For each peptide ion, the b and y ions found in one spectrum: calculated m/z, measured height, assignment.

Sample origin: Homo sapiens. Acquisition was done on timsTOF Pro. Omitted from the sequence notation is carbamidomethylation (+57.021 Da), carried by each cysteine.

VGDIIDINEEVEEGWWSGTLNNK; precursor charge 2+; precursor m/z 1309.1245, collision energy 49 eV
498.2922: 58 [b5],
589.3304: 23 [y5],
726.4033: 49 [b7],
733.3839: 49 [y7],
840.4462: 23 [b8],
1162.5640: 100 [y10],
1291.6066: 51 [y11]

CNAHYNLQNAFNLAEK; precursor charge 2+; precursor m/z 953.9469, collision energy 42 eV
346.1180: 83 [b3],
347.1925: 92 [y3],
483.1769: 47 [b4],
574.3195: 16 [y5],
646.2402: 36 [b5],
721.3879: 36 [y6],
760.2831: 78 [b6],
792.4250: 53 [y7],
873.3672: 52 [b7],
906.4680: 17 [y8],
1001.4258: 39 [b8],
1115.4688: 100 [b9],
1261.6536: 77 [y11]

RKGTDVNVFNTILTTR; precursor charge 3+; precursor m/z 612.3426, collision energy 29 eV
276.1666: 24 [y2],
279.6534: 18 [b5(2+)],
329.1876: 15 [b6(2+)],
377.2143: 26 [y3],
386.2090: 16 [b7(2+)],
435.7432: 20 [b8(2+)],
443.2725: 11 [b4],
483.2744: 7 [y8(2+)],
490.2984: 48 [y4],
509.2774: 20 [b9(2+)],
558.2994: 30 [b5],
566.2989: 32 [b10(2+)],
603.3824: 100 [y5],
616.8228: 18 [b11(2+)],
657.3679: 23 [b6],
673.3647: 13 [b12(2+)],
704.4301: 25 [y6],
729.9068: 11 [b13(2+)],
771.4108: 23 [b7],
818.4730: 25 [y7],
870.4792: 19 [b8],
965.5414: 17 [y8],
1017.5476: 8 [b9],
1131.5906: 3 [b10]

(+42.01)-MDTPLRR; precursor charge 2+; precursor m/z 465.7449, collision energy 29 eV
289.0853: 99 [b2],
331.2201: 27 [y2],
390.1329: 89 [b3],
444.3041: 52 [y3],
487.1857: 47 [b4],
541.3569: 76 [y4],
642.4045: 45 [y5],
756.3709: 72 [b6],
757.4315: 100 [y6]